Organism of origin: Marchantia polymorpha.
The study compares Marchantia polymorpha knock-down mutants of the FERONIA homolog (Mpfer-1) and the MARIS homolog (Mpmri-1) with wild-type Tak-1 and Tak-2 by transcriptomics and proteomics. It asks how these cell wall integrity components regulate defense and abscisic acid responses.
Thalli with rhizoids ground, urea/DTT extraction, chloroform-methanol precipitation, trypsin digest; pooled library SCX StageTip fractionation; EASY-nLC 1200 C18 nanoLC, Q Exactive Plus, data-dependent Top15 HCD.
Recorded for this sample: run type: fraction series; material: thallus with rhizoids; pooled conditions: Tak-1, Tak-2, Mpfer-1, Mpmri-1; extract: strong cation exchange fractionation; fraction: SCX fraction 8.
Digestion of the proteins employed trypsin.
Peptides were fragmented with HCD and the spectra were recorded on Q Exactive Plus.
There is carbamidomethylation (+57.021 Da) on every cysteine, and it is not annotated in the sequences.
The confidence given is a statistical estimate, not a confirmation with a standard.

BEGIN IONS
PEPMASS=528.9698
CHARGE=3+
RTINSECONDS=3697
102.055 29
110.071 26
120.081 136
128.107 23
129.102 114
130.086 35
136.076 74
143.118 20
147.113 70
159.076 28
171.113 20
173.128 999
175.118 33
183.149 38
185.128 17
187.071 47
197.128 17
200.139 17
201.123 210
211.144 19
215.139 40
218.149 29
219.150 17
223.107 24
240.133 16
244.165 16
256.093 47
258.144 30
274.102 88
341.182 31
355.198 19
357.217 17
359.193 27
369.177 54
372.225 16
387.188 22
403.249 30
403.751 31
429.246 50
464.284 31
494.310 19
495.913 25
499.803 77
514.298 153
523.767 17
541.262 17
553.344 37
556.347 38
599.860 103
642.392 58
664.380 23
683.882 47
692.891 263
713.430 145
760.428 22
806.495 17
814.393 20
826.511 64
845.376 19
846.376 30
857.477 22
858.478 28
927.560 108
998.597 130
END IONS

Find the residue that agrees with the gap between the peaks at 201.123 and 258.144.
They sit 57.021 apart, and that matches glycine (G) (residue mass 57.021).

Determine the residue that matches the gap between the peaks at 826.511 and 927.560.
Spacing 101.049 -> threonine (T), residue mass 101.048.

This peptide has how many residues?
Length: 16 residues.

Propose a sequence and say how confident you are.
SLGESIATIAKPAQAK
Match probability: 99%

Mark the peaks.
| m/z | ion |
|---|---|
| 147.113 | y(1) |
| 218.149 | y(2) |
| 514.298 | y(5) |
| 642.392 | y(6) |
| 713.430 | y(7) |
| 357.217 | y(7)²⁺ |
| 826.511 | y(8) |
| 927.560 | y(9) |
| 464.284 | y(9)²⁺ |
| 998.597 | y(10) |
| 499.803 | y(10)²⁺ |
| 556.347 | y(11)²⁺ |
| 599.860 | y(12)²⁺ |
| 664.380 | y(13)²⁺ |
| 692.891 | y(14)²⁺ |
| 201.123 | b(2) |
| 258.144 | b(3) |
| 387.188 | b(4) |
| 129.102 | y(1)-H2O |
| 130.086 | y(1)-NH3 |
| 200.139 | y(2)-H2O |
| 683.882 | y(14)-H2O²⁺ |
| 240.133 | b(3)-H2O |
| 369.177 | b(4)-H2O |
| 173.128 | a(2) |
| 359.193 | a(4) |
| 143.118 | internal LG-CO |
| 159.076 | internal GE-CO |
| 171.113 | internal LG |
| 185.128 | internal IA |
| 187.071 | internal GE |
| 197.128 | internal TI-H2O |
| 215.139 | internal TI |
| 256.093 | internal GES-H2O |
| 274.102 | internal GES |
| 102.055 | E immonium |

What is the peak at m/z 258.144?
The ion observed at m/z 258.144 is b(3). It represents the first 3 residues (SLG), charge 1+.